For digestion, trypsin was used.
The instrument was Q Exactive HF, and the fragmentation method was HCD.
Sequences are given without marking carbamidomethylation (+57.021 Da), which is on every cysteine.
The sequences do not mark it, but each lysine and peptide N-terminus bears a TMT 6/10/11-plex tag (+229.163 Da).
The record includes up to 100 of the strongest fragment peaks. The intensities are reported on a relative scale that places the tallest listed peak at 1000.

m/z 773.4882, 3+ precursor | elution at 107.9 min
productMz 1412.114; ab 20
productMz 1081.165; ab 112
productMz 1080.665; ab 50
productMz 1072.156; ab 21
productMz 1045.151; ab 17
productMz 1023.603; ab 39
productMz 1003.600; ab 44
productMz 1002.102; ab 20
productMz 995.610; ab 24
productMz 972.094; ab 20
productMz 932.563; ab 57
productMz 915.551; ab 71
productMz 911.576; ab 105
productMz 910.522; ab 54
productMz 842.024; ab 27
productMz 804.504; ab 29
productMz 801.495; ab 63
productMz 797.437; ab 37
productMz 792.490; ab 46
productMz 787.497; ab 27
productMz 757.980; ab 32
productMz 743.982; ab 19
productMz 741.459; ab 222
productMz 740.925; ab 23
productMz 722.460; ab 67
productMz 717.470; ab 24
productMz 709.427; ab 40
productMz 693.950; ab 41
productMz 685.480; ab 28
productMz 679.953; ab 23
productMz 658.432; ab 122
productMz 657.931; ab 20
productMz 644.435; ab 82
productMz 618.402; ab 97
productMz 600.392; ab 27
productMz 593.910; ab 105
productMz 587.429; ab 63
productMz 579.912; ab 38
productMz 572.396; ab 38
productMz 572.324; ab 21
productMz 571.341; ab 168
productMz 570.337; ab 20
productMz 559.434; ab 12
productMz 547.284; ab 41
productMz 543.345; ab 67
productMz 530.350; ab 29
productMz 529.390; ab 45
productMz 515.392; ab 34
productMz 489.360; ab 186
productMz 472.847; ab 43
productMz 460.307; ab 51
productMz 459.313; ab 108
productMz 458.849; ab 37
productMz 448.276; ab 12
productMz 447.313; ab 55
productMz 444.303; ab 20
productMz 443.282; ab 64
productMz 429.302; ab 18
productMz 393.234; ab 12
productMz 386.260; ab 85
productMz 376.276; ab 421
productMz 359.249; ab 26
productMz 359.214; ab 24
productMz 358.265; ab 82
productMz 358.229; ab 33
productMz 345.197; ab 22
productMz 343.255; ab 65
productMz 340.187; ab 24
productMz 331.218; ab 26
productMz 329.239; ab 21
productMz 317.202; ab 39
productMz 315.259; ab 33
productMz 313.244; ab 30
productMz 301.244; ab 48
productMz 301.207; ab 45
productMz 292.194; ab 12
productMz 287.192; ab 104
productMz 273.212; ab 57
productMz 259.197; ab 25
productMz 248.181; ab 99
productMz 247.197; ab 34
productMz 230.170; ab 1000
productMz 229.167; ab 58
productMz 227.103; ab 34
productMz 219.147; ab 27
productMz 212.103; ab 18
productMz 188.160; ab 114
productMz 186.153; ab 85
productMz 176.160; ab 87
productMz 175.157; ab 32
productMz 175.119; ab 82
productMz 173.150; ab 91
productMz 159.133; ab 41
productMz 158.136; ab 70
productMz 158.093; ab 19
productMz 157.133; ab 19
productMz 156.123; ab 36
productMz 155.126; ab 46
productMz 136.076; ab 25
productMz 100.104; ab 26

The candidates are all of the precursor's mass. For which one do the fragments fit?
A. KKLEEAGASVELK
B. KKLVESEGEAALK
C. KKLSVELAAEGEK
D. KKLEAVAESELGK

KKLEEAGASVELK, listed as A.

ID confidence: secure, 99%
Fragment matches:
m/z 230.17: tag ion
m/z 358.27: y1-18
m/z 359.25: y1-17
m/z 376.28: y1
m/z 472.85: b2^2
m/z 489.36: y2
m/z 529.39: b3^2
m/z 559.43: a1
m/z 587.43: b1
m/z 593.91: b4^2
m/z 600.39: y3-18
m/z 618.40: y3
m/z 658.43: b5^2
m/z 693.95: b6^2
m/z 717.47: y4
m/z 722.46: b7^2
m/z 757.98: b8^2
m/z 792.49: b9-18^2
m/z 801.50: b9^2
m/z 804.50: y5
m/z 842.02: b10-18^2
m/z 915.55: b11^2
m/z 932.56: y7
m/z 972.09: b12^2
m/z 1003.60: y8